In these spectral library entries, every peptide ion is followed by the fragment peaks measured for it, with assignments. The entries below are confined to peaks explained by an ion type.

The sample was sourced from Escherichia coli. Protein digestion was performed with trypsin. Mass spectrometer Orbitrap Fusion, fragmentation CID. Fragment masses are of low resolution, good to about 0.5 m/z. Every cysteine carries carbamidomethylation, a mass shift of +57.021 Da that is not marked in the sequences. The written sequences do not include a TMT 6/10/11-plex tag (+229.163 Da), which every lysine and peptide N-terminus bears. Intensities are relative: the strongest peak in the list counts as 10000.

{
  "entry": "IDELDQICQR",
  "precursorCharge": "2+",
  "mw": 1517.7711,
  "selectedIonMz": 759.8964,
  "ms2": [[458.23,4049,"b2"],[587.21,2323,"b3"],[686.28,3305,"y5-H2O"],[704.27,10000,"y5"],[815.38,7926,"b5"],[932.42,2528,"y7"],[943.46,2360,"b6"],[1056.57,1840,"b7"],[1344.57,1882,"b9"]]
}
Est. probability: 0.99

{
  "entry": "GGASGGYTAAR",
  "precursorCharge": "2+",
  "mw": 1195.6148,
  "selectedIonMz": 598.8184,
  "ms2": [[175.04,1223,"y1"],[229.06,1316,"y2-NH3"],[300.12,1236,"y3-NH3"],[344.18,1298,"b2"],[387.33,1465,"a3"],[415.19,2419,"b3"],[502.35,2602,"b4"],[559.31,1584,"b5"],[589.71,9741,"precursor-H2O++"],[616.26,3807,"b6"],[695.41,2592,"y7"],[751.33,1364,"a7"],[779.36,6431,"b7"],[782.34,4176,"y8"],[853.36,1375,"y9"],[862.37,2147,"b8-H2O"],[880.39,6043,"b8"],[910.39,2886,"y10"],[933.42,1443,"b9-H2O"],[951.42,8416,"b9"],[994.50,1512,"a10"],[1022.44,10000,"b10"],[1023.57,1573,"b10 13C"]]
}
Est. probability: 0.99

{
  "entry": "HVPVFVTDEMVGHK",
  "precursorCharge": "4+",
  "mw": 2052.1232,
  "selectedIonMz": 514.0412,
  "ms2": [[331.84,3760,"b4++"],[400.85,1833,"y5++"],[405.18,2605,"b5++"],[466.23,6079,"b2"],[496.27,2979,"y2-NH3 or b7-H2O++"],[505.60,4353,"b7++"],[530.12,6021,"y12+++"],[573.49,10000,"y8++"],[623.01,4683,"y9++"],[662.41,1532,"b4"],[696.34,6987,"y10++"]]
}
Est. probability: 0.95